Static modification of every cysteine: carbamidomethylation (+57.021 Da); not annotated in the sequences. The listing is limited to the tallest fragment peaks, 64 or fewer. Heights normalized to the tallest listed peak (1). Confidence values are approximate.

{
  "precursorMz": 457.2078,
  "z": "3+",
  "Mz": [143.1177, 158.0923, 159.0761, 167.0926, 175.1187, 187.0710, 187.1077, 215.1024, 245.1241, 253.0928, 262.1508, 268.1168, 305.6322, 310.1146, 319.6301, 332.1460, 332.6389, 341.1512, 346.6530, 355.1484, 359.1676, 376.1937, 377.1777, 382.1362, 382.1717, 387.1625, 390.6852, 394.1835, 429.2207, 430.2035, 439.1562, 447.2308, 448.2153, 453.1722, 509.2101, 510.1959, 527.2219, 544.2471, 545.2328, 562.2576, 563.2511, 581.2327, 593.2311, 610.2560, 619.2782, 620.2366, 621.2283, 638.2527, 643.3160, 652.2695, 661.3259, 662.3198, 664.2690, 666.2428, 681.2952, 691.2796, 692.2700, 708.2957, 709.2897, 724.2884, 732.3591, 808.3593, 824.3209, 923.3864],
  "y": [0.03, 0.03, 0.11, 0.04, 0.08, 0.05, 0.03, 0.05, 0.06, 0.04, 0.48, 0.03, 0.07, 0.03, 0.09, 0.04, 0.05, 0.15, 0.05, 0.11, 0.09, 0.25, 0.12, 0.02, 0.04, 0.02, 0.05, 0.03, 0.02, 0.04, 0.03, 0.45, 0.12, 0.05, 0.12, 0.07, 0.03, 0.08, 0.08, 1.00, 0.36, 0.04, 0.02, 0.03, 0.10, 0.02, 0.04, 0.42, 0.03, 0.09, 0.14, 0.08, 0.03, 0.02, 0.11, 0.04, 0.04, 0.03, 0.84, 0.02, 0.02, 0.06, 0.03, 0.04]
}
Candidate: REEIS[Phospho]INAN[Deamidated]N[Deamidated]K - 0.55; or REEIS[Phospho]IN[Deamidated]ANN[Deamidated]K - 0.40
Fragment annotation under the best match: 377.1777 [y3], 429.2207 [y8-H3PO4^2], 448.2153 [y4], 545.2328 [y5-NH3], 562.2576 [y5], 563.2511 [b10-H3PO4^2], 808.3593 [b6], 824.3209 [y7-H2O]

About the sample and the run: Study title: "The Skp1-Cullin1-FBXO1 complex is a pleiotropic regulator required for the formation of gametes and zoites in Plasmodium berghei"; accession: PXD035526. This one is from Plasmodium berghei anka. Recorded for this sample: strain: ANKA; extract: anti-HA co-immunoprecipitation.